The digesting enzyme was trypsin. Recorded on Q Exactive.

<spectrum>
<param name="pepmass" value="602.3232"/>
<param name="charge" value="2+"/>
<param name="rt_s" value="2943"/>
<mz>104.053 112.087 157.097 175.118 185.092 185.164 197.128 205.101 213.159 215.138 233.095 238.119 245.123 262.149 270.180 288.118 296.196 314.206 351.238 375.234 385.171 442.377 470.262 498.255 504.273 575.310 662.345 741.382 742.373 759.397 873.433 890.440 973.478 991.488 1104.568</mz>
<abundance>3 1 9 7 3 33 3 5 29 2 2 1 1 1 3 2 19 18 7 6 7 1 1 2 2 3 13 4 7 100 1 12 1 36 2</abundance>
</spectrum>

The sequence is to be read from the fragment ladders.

The precursor appears at m/z 602.3232 with charge 2+; its neutral mass is 1202.632 Da.

The y ladder begins at 19.018 (water plus a proton) and is read from the C-terminus:
y1 175.118: +156.100 = R
y2 262.149: +87.031 = S
y3 375.234: +113.085 = L/I
y4 504.273: +129.039 = E
y5 575.310: +71.037 = A
y6 662.345: +87.035 = S
y7 759.397: +97.052 = P
y8 890.440: +131.043 = M
y9 991.488: +101.048 = T
y10 1104.568: +113.080 = L/I
From the end of the y ladder to the whole peptide (MH+): 99.07 = V

Reading the b ions from the N-terminus, with a proton (1.007) as the start:
b2 213.159: +212.152 = a gap that may be L/I + V (this step gives no order)
b3 314.206: +101.047 = T

The peptide matched here is VLTMPSAELSR; its mass is calculated as 1202.633 Da. These steps cannot tell L from I.

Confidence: near certain
Fragment matches: 175.118 = y1, 262.149 = y2, 375.234 = y3, 504.273 = y4, 575.310 = y5, 662.345 = y6, 759.397 = y7, 890.440 = y8, 991.488 = y9, 1104.568 = y10, 213.159 = b2, 314.206 = b3, 245.123 = y2-NH3, 741.382 = y7-H2O, 742.373 = y7-NH3, 973.478 = y9-H2O, 296.196 = b3-H2O, 185.164 = a2, 157.097 = internal-PS-CO, 185.092 = internal-PS, 197.128 = internal-LT-H2O, 205.101 = internal-TM-CO, 215.138 = internal-LT, 233.095 = internal-TM, 288.118 = internal-SAE, 385.171 = internal-PSAE, 498.255 = internal-PSAEL, 104.053 = imm. M, 112.087 = imm. R-NH3